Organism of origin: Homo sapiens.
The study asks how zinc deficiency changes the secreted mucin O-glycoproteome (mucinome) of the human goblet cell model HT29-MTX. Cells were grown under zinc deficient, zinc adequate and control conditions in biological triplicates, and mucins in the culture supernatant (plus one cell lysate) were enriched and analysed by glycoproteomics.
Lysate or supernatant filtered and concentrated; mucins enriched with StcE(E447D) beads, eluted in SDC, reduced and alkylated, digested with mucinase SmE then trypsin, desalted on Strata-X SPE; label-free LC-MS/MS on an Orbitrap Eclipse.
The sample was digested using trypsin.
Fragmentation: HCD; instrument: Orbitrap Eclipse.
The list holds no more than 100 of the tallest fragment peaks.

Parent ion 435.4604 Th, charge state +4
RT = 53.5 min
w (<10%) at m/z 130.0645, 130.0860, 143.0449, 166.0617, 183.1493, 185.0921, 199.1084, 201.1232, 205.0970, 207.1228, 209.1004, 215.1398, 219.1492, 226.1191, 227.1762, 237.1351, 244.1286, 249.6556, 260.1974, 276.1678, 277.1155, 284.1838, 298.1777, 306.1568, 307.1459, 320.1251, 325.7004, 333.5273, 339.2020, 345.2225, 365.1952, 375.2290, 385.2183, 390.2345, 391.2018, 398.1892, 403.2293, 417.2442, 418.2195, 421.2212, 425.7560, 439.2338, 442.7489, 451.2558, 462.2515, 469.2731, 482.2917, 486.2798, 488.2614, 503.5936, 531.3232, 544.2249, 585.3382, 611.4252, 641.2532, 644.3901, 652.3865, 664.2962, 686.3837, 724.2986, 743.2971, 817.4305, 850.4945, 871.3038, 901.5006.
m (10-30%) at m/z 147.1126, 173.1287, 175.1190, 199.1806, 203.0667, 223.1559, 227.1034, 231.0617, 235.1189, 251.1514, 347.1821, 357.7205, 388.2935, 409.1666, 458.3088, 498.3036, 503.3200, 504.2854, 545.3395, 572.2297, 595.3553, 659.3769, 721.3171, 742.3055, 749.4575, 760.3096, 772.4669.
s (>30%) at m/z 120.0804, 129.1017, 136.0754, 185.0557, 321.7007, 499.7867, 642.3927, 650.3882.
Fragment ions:
mz,ion
120.0804,imm. F
129.1017,y1-H2O
130.0860,y1-NH3
136.0754,imm. Y
147.1126,y1
203.0667,a2
231.0617,b2
260.1974,y2
306.1568,int(PHA)
325.7004,y5^2+
375.2290,y6^2+
388.2935,y3
391.2018,int(FDK)
409.1666,int(PHAC)
417.2442,y7-NH3^2+
425.7560,y7^2+
469.2731,y8^2+
503.3200,y4
503.5936,y13^3+
504.2854,int(FDKL)
572.2297,int(PHACY)
650.3882,y5
749.4575,y6
871.3038,b8-H2O
Leading candidate: DDPHACYSTVFDKLK
Confidence in the match: 99%
Other possibilities: none close
Chemical formula: C77H115N19O25S; Calculated mass: 1737.8032 Da; Precursor mass error: +5.3 ppm; Matched intensity: 35%; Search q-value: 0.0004; Organism: Bos taurus; Residues the ladder does not order: P3-Y7